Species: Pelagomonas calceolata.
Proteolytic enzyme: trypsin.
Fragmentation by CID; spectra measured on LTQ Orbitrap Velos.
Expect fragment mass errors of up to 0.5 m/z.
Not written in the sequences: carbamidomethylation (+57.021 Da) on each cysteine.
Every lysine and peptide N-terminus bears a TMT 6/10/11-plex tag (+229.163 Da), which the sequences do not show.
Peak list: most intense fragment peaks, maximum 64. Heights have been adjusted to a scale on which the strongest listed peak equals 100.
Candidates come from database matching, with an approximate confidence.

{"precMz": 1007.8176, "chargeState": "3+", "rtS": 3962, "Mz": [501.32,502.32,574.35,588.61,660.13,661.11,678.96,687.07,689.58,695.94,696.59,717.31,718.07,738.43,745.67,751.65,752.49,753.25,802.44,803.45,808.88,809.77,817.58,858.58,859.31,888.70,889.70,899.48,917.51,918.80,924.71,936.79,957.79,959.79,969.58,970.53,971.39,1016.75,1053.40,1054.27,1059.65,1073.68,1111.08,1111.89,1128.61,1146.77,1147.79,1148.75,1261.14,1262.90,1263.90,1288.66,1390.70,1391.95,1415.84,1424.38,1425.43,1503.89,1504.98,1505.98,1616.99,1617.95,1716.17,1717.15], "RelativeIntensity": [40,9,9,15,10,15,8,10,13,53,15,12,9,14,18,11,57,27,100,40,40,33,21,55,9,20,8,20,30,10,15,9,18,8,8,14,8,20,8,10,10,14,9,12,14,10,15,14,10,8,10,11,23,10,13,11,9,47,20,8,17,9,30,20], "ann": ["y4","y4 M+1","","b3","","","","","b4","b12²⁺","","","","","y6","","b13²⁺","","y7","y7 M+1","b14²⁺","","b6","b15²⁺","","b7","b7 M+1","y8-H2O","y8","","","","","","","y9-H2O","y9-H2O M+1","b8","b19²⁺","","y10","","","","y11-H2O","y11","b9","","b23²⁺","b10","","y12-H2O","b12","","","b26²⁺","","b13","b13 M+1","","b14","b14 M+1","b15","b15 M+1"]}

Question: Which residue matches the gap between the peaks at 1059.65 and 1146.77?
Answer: The gap comes to 87.12. The residue that fits is serine (S), residue mass 87.03.

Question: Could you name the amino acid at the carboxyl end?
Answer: R = arginine.

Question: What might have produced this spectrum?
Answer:
  NMITGAAQMDGAILVCSAADGPM[+15.9949]PQTR - 0.99